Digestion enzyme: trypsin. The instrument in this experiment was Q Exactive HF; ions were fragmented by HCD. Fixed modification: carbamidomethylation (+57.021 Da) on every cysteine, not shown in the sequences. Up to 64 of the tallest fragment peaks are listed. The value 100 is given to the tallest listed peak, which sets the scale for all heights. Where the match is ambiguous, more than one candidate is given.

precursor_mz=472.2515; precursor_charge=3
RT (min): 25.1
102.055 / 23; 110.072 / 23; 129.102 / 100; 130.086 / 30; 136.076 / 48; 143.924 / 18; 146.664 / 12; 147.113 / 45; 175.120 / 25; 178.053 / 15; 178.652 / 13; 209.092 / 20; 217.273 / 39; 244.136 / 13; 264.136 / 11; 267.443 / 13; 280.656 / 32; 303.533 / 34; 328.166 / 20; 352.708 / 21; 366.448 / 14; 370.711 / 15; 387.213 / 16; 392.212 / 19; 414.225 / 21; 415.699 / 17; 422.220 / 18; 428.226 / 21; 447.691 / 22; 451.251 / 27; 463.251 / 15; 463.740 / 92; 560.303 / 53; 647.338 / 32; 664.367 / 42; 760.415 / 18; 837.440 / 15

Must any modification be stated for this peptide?
The answer is yes: oxidation on M1.

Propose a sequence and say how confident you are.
{"M[+15.9949]KLHELSPATGSK": 0.99}

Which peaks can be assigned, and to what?
147.113	y1
392.212	y4
463.251	y5
560.303	y6
280.656	y6++
647.338	y7
760.415	y8
328.166	b5++
428.226	b7++
129.102	y1-H2O
130.086	y1-NH3
837.440	b7-H2O
102.055	imm E
110.072	imm H

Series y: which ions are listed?
y1, y4, y5, y6, y7 and y8.

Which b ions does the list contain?
b5 and b7.